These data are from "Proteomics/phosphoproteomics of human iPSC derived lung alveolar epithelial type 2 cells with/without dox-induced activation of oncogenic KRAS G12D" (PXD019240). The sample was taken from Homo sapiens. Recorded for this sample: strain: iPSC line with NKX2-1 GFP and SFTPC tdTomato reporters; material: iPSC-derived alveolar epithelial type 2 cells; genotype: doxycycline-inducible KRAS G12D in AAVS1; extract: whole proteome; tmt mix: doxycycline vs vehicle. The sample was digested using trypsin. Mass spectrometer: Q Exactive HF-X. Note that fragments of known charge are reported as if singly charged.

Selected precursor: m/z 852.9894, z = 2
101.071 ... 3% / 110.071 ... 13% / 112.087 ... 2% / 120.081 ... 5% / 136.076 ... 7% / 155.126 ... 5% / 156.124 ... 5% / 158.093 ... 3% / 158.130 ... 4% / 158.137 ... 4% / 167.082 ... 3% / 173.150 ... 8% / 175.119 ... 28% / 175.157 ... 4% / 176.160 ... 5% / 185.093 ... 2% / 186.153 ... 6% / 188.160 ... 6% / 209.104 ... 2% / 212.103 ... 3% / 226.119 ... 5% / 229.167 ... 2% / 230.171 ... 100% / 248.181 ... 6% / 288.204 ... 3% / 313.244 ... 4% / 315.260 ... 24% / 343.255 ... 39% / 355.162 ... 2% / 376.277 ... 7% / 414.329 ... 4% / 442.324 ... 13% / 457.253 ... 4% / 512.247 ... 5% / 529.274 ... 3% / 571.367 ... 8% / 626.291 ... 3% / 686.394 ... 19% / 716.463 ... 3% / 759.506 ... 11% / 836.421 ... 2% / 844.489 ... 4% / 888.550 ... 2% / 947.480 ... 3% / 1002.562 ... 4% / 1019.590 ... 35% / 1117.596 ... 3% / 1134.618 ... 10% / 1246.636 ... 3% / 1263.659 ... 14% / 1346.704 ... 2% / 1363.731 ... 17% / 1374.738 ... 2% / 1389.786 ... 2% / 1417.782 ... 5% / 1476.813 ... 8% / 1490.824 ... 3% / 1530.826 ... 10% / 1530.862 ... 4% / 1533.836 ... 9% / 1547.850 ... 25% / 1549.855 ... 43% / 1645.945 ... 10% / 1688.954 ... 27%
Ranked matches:
1) (tmt)-LVEDMENK(tmt)IR	almost certain, 99%
Mods: a TMT 6/10/11-plex tag on the N-terminus and a TMT 6/10/11-plex tag on K8 | Chemical formula: C68[13C]8H131N17[15N]2O22S | Calculated mass: 1703.9646 Da | Mass error: -0.2 ppm | Intensity explained: 53%
Fragment ions:
101.071 ... 3% (?) / 110.071 ... 13% (?) / 112.087 ... 2% (imm(R-NH3)) / 120.081 ... 5% (?) / 136.076 ... 7% (?) / 155.126 ... 5% (?) / 156.124 ... 5% (?) / 158.093 ... 3% (y1-NH3) / 158.130 ... 4% (?) / 158.137 ... 4% (?) / 167.082 ... 3% (?) / 173.150 ... 8% (?) / 175.119 ... 28% (y1) / 175.157 ... 4% (?) / 176.160 ... 5% (?) / 185.093 ... 2% (?) / 186.153 ... 6% (?) / 188.160 ... 6% (?) / 209.104 ... 2% (?) / 212.103 ... 3% (?) / 226.119 ... 5% (?) / 229.167 ... 2% (?) / 230.171 ... 100% (tag ion) / 248.181 ... 6% (?) / 288.204 ... 3% (y2) / 313.244 ... 4% (?) / 315.260 ... 24% (a1) / 343.255 ... 39% (b1) / 355.162 ... 2% (?) / 376.277 ... 7% (?) / 414.329 ... 4% (a2) / 442.324 ... 13% (b2) / 457.253 ... 4% (?) / 512.247 ... 5% (?) / 529.274 ... 3% (?) / 571.367 ... 8% (b3) / 626.291 ... 3% (?) / 686.394 ... 19% (b4) / 716.463 ... 3% (?) / 759.506 ... 11% (y4) / 836.421 ... 2% (?) / 844.489 ... 4% (?) / 888.550 ... 2% (y5) / 947.480 ... 3% (?) / 1002.562 ... 4% (y6-NH3) / 1019.590 ... 35% (y6) / 1117.596 ... 3% (y7-NH3) / 1134.618 ... 10% (y7) / 1246.636 ... 3% (y8-NH3) / 1263.659 ... 14% (y8) / 1346.704 ... 2% (?) / 1363.731 ... 17% (?) / 1374.738 ... 2% (?) / 1389.786 ... 2% (a8) / 1417.782 ... 5% (b8) / 1476.813 ... 8% (?) / 1490.824 ... 3% (?) / 1530.826 ... 10% (?) / 1530.862 ... 4% (b9) / 1533.836 ... 9% (?) / 1547.850 ... 25% (?) / 1549.855 ... 43% (?) / 1645.945 ... 10% (?) / 1688.954 ... 27% (?)